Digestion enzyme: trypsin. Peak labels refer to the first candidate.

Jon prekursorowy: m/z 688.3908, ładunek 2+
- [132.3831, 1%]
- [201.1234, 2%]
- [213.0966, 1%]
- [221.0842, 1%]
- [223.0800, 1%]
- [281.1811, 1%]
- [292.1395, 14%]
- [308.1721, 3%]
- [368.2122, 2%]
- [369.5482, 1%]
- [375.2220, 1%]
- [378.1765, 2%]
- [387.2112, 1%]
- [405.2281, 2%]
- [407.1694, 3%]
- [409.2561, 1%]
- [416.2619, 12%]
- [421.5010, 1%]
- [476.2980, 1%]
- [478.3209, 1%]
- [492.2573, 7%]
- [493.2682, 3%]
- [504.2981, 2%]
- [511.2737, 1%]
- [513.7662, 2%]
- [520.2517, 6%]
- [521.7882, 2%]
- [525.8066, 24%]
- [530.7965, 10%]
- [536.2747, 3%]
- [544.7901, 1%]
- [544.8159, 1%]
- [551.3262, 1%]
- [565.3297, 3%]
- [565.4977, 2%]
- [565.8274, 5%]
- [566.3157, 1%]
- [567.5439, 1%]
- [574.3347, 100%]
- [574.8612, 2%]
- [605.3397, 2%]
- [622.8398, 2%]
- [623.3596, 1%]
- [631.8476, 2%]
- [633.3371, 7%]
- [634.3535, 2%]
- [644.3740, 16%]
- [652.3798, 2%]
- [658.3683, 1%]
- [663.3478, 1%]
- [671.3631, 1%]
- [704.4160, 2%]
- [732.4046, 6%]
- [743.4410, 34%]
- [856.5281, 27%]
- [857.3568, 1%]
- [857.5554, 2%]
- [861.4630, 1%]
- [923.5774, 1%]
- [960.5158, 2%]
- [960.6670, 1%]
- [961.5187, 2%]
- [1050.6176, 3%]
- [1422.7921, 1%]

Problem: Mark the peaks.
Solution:
y3 +QLR: 416.2619
y5 +LD: 644.3740
y6 +V: 743.4410
y7 +L: 856.5281
y8 2+ +H(cam): 525.8066
y9 2+ +P: 574.3347
y10 2+ +D: 631.8476
b4: 520.2517
b5 +L: 633.3371
b6 +V: 732.4046
b8 +LD: 960.5158
b9 2+ +Q: 544.7901
y9-H2O 2+: 565.3297
y10-H2O 2+: 622.8398
b9-NH3 2+: 536.2747
a2: 201.1234
a4: 492.2573
a5: 605.3397
internal-PH(cam): 292.1395
internal-H(cam)L: 308.1721
internal-PH(cam)L: 405.2281
internal-DPH(cam): 407.1694
b8 iso1: 961.5187

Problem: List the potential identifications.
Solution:
#1 LDPH(cam)LVLDQLR (highly likely)